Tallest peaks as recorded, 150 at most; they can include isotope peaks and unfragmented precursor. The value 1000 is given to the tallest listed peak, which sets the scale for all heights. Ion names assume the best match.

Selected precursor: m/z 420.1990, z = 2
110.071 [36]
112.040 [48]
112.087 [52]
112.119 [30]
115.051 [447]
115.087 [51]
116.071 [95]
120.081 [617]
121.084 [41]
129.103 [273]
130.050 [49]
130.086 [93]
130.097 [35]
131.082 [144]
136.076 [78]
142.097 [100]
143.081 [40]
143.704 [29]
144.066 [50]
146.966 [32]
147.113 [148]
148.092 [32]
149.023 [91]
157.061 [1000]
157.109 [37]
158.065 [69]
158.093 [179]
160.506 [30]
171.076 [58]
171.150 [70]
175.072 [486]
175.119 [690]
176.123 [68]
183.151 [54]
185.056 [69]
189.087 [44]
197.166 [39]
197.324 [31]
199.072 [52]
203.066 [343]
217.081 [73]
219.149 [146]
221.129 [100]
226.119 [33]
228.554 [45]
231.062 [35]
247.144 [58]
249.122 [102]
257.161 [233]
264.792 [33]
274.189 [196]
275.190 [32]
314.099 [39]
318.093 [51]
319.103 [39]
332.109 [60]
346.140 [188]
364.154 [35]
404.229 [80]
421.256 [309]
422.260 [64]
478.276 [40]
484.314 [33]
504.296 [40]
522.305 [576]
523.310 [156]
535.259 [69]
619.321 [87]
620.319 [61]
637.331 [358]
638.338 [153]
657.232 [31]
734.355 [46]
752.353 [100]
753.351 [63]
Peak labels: y(1) at 175.119; imm F at 120.081; y(4) at 522.305; a(2) at 175.072; y(5) at 637.331; b(2) at 203.066; y(2)-NH3 at 257.161; y(2) at 274.189; y(1)-NH3 at 158.093; y(4) 13C at 523.310; y(5) 13C at 638.338; int. FV-CO at 219.149; int. TF at 249.122; y(6) at 752.353; int. TF-CO at 221.129; y(5)-H2O at 619.321; y(3)-NH3 at 404.229; int. DT at 217.081; b(2)-H2O at 185.056; y(1) 13C at 176.123; y(6) 13C at 753.351; y(5)-H2O 13C at 620.319; int. DDT at 332.109; int. FV at 247.144; int. DT-H2O at 199.072; imm R-NH3 at 112.087; b(3) at 318.093; y(6)-H2O at 734.355; int. DT-CO at 189.087; imm F 13C at 121.084; y(4)-H2O at 504.296; int. DDT-H2O at 314.099; y(1)-H2O at 157.109; int. DD at 231.062; y(2) 13C at 275.190
ID: SDDTFVR (0.99)
PTMs: none; Precursor error: +1.6 ppm; Share of listed intensity explained: 57%; Cleavages seen: 5 of 6; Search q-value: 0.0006; Taxon: Drosophila melanogaster

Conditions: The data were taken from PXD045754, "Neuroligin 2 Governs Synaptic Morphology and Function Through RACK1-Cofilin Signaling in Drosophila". This one is from Drosophila melanogaster. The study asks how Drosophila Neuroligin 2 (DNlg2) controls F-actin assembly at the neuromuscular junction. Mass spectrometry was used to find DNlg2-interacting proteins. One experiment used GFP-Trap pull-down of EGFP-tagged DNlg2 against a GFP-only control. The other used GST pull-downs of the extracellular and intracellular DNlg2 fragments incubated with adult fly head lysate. Recorded for this sample: extract: affinity pull-down. The proteins had been digested by trypsin. The instrument was Q Exactive, and the fragmentation method was HCD.